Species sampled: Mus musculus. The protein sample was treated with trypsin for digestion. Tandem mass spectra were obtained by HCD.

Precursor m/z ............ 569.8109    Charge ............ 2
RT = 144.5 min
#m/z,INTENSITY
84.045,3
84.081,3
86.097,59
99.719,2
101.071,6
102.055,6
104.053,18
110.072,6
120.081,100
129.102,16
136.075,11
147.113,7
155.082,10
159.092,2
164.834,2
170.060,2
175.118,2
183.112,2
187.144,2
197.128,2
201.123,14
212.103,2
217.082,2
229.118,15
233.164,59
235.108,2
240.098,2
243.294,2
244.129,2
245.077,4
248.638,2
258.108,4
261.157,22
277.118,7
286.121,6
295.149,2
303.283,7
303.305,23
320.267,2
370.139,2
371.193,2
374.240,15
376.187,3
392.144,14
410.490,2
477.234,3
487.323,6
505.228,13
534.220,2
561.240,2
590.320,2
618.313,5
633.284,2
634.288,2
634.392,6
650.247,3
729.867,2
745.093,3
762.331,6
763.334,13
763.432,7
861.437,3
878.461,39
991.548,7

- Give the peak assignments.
  imm F at 120.081, a2 at 233.164, imm L/I at 86.097, b7 at 878.461, b2 at 261.157, y1-H2O at 129.102, y3 at 374.240, internal LD at 229.118, internal DEF at 392.144, internal LD-CO at 201.123, b4 at 505.228, y1 at 147.113, y6 at 763.432, y8 at 991.548, internal EF at 277.118, y5 at 634.392, y4 at 487.323, imm E at 102.055, internal DE at 245.077, y7-NH3 at 861.437, imm K-NH3 at 84.081, a4 at 477.234, b3 at 376.187, imm E-H2O at 84.045, y2-NH3 at 244.129, internal DE-CO at 217.082, b5-H2O at 634.288

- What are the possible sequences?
  FLDEFLLNK
Estimated confidence: 99%

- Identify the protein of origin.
  Unconventional myosin-IXb (Myo9b, Q9QY06), residues 1472 to 1480.